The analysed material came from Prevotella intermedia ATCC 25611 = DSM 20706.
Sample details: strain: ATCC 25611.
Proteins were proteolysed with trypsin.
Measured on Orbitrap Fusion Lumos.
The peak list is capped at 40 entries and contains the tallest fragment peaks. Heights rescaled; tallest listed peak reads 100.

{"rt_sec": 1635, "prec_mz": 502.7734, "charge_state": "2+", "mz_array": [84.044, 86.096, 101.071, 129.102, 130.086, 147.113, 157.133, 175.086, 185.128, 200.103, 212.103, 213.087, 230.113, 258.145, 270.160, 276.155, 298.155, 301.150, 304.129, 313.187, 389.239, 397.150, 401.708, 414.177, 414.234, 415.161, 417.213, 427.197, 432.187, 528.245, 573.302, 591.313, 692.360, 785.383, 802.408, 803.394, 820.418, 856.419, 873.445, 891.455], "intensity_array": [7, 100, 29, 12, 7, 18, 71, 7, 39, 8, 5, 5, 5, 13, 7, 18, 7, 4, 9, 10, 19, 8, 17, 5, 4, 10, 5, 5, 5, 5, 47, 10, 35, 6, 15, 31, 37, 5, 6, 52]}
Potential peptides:
#1 LAQTW[Oxidation]IEK | 0.90
Calculated monoisotopic mass: 1003.5338 Da
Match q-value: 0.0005
Measured neutral mass: 1003.532 Da
Residues the ladder does not order: none
Peak assignments:
* 147.113 = y_1+
* 276.155 = y_2+
* 389.239 = y_3+
* 591.313 = y_4+
* 692.360 = y_5+
* 820.418 = y_6+
* 891.455 = y_7+
* 185.128 = b_2+
* 313.187 = b_3+
* 414.234 = b_4+
* 129.102 = y_1-H2O+
* 130.086 = y_1-NH3+
* 258.145 = y_2-H2O+
* 573.302 = y_4-H2O+
* 802.408 = y_6-H2O+
* 803.394 = y_6-NH3+
* 401.708 = y_6-H2O++
* 873.445 = y_7-H2O+
* 157.133 = a_2+
* 200.103 = int(AQ)
* 212.103 = int(QT-H2O)
* 230.113 = int(QT)
* 301.150 = int(AQT)
* 304.129 = int(TW[Oxidation])
* 414.177 = int(QTW[Oxidation]-H2O)
* 417.213 = int(TW[Oxidation]I)
* 432.187 = int(QTW[Oxidation])
* 84.044 = imm. E-H2O
* 86.096 = imm. L/I
* 101.071 = imm. Q